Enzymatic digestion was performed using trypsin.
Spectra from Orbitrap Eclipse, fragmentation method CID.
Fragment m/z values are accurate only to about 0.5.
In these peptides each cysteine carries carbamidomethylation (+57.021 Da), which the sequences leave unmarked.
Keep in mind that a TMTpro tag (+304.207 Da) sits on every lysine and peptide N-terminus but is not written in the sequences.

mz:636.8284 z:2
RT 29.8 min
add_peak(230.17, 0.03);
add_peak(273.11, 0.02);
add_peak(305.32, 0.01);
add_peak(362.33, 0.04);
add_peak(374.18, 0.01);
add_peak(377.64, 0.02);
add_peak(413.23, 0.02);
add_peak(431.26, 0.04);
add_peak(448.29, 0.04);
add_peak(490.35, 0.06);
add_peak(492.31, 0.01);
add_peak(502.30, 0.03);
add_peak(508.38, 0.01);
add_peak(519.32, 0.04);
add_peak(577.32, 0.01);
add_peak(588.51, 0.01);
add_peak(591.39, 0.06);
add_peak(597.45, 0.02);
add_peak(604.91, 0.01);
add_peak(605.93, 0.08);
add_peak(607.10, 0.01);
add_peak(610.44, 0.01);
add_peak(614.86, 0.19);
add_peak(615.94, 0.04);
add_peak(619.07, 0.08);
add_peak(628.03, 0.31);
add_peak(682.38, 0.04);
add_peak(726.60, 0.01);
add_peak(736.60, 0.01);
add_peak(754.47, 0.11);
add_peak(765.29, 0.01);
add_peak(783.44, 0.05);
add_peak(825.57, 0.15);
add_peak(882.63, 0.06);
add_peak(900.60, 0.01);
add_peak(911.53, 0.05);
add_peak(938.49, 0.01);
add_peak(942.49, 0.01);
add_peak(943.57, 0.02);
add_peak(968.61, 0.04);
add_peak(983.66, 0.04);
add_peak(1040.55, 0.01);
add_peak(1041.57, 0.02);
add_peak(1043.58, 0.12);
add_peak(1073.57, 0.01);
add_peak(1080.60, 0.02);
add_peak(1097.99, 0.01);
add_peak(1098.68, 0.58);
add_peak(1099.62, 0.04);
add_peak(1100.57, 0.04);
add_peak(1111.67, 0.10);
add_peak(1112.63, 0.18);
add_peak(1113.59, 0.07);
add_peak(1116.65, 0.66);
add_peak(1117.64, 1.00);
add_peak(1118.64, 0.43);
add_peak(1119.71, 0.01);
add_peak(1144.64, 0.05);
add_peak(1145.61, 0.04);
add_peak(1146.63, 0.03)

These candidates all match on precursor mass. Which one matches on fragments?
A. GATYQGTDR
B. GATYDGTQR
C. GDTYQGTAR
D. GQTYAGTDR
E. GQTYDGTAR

The answer is GQTYAGTDR, option D.

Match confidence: confident
Fragment annotation: 448.29 y4 | 519.32 y5 | 682.38 y6 | 783.44 y7 | 911.53 y8 | 362.33 b1 | 490.35 b2 | 591.39 b3 | 754.47 b4 | 825.57 b5 | 882.63 b6 | 983.66 b7 | 1098.68 b8 | 431.26 y4-NH3 | 502.30 y5-NH3 | 628.03 parent-H2O++ | 1099.62 b8 iso1